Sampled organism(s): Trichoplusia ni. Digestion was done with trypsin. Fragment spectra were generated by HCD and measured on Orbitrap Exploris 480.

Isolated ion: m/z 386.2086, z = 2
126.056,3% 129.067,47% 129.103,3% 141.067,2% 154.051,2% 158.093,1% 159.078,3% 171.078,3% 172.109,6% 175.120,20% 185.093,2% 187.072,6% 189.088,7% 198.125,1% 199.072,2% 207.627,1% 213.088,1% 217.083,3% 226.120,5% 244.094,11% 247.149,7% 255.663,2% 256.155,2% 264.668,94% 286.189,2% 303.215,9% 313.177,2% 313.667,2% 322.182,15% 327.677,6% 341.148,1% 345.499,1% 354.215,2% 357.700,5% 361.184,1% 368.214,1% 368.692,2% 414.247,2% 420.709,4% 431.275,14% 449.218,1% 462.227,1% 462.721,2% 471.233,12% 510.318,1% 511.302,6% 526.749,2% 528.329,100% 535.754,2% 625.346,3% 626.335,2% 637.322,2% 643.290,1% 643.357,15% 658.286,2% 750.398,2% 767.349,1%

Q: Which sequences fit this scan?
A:
- GADPQKR - very strong

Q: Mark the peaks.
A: y4 = 528.33, y4^2+ = 264.67, b2 = 129.07, y1 = 175.12, y5^2+ = 322.18, y5 = 643.36, y3 = 431.28, b3 = 244.09, y2 = 303.22, y4-NH3 = 511.30, int AD = 187.07, int PQ = 226.12, y6^2+ = 357.70, int AD-CO = 159.08, y5-H2O = 625.35, int DP-CO = 185.09, y5-NH3 = 626.34, y5-NH3^2+ = 313.67, y5-H2O^2+ = 313.18, y3-NH3 = 414.25, y4-NH3^2+ = 256.16, int PQK = 354.22, y2-NH3 = 286.19, y1-NH3 = 158.09, int PQ-CO = 198.13, b4 = 341.15, y4-H2O = 510.32, int DP = 213.09

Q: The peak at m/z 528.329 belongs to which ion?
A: Peak m/z 528.329 -> y4: the last 4 residues (PQKR), charge 1+.

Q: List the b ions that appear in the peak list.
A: b2, b3 and b4.

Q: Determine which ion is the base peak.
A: That's y4 at m/z 528.329, in other words the last 4 residues (PQKR), charge 1+.

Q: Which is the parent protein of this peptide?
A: Single-stranded DNA-binding protein, mitochondrial (LOC113508427, A0A7E5X262), residues 46 to 52.